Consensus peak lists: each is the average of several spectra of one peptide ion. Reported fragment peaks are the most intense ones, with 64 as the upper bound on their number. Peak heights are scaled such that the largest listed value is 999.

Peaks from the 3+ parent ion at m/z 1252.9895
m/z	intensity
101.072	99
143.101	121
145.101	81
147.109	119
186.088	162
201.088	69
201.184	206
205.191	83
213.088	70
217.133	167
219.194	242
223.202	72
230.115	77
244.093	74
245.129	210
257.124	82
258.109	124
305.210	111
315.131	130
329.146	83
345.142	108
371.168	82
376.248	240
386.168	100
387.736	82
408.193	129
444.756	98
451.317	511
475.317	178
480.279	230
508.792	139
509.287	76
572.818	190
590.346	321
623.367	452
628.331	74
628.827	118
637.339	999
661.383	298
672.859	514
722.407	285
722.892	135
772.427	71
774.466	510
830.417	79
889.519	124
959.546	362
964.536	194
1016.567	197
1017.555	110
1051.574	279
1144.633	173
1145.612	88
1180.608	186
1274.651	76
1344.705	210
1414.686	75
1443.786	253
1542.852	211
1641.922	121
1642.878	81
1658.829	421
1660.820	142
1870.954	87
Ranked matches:
#1 [iTRAQ8plex]-AVDAINAGQEAVVVLDQTPFYAESGGQVGDK[iTRAQ8plex] [almost certain]
Modified residues: an iTRAQ 8-plex tag on the N-terminus and an iTRAQ 8-plex tag on K31
Elemental formula: C151[13C]14H262N42[15N]2O55
Monoisotopic mass: 3755.9468 Da
Stretches of unproven order: N6-A7, E10-A11, L15-T18, P19-A22, G25-V28, G29-D30
Fragment annotation: immonium Q 101.072; internal NA 186.088; internal EA 201.088; internal PF-CO 217.133; internal QT 230.115; internal DQ 244.093; internal PF 245.129; internal AGQ 257.124; internal QE 258.109; whole tag 305.210; internal GQE 315.131; internal QEA 329.146; internal DQT 345.142; internal NAGQ 371.168; b1 376.248; internal AGQE 386.168; internal PFY 408.193; y1 451.317; b2 475.317; b3 590.346; y3 623.367; b4 661.383; b5 774.466; b7 959.546; y7 964.536; b8 1016.567; b8 13C 1017.555; y8 1051.574; b9 1144.633; y9 1180.608; b11 1344.705; b12 1443.786; b13 1542.852; b14 1641.922; y13 1658.829

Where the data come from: Biological source: Escherichia coli. Which fragmentation method? HCD.